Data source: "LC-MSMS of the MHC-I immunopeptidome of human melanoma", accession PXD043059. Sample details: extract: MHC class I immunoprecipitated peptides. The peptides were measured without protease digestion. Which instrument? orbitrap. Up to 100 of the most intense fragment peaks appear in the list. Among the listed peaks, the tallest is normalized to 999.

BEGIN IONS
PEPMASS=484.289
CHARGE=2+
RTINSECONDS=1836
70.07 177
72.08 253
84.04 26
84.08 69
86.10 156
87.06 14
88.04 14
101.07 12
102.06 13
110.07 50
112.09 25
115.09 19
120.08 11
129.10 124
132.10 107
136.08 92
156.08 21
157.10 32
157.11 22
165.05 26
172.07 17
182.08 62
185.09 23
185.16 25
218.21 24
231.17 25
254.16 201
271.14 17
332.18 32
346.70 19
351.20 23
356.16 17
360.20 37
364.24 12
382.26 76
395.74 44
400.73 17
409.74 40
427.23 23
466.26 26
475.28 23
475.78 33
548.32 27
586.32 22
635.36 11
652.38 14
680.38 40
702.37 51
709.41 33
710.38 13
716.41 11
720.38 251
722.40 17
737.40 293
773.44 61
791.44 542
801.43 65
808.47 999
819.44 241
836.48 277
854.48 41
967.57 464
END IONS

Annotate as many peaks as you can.
70.07 (imm. P), 72.08 (imm. V), 84.08 (imm. K-NH3), 86.10 (imm. L/I), 87.06 (imm. N), 112.09 (imm. R-NH3), 129.10 (internal-GV-CO), 132.10 (y1+), 157.10 (internal-GV), 172.07 (internal-NG), 185.09 (internal-PS), 231.17 (y2+), 254.16 (b2+), 271.14 (internal-NGV), 332.18 (b6-NH3++), 356.16 (internal-PSNG), 360.20 (b7-H2O++), 364.24 (b3-H2O+), 382.26 (b3+), 409.74 (b8-H2O++), 427.23 (internal-KPSN), 475.28 (precursor-H2O++), 475.78 (precursor-NH3++), 586.32 (y6+), 680.38 (b6+), 709.41 (a7+), 720.38 (b7-NH3+), 737.40 (b7+), 808.47 (a8+), 819.44 (b8-NH3+), 836.48 (b8+), 967.57 (precursor+)

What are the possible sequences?
RPKPSNGVL
Chance of being right: 99%

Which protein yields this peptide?
Solute carrier organic anion transporter family member 3A1 (SLCO3A1, Q9UIG8), residues 311 to 319.

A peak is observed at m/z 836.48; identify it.
m/z 836.48 is labelled b8+, which refers to the first 8 residues (RPKPSNGV), charge 1+.

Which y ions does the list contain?
y1, y2 and y6.

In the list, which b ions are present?
b2, b3, b6, b7 and b8.